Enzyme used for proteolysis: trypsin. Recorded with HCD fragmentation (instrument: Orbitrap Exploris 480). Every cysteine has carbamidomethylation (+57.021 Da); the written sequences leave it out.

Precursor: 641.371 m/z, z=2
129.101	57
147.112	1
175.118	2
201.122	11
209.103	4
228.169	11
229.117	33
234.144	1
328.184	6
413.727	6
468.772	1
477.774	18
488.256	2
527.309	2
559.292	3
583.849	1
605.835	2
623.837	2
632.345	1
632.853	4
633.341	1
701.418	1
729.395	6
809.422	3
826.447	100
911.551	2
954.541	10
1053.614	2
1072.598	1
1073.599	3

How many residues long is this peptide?
12 residues.

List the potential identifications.
DLVKPGLAANQR
Posterior probability: 0.99
Competing matches: -

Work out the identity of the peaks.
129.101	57 ?
147.112	1 ?
175.118	2 y1
201.122	11 a2
209.103	4 ?
228.169	11 int VK
229.117	33 b2
234.144	1 ?
328.184	6 b3
413.727	6 y8++
468.772	1 ?
477.774	18 y9++
488.256	2 y4
527.309	2 y10++
559.292	3 y5
583.849	1 y11++
605.835	2 ?
623.837	2 ?
632.345	1 ?
632.853	4 precursor-NH3++
633.341	1 ?
701.418	1 ?
729.395	6 y7
809.422	3 y8-NH3
826.447	100 y8
911.551	2 ?
954.541	10 y9
1053.614	2 y10
1072.598	1 ?
1073.599	3 ?

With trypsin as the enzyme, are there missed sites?
None.

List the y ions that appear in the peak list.
y1, y4, y5, y7, y8, y9, y10 and y11.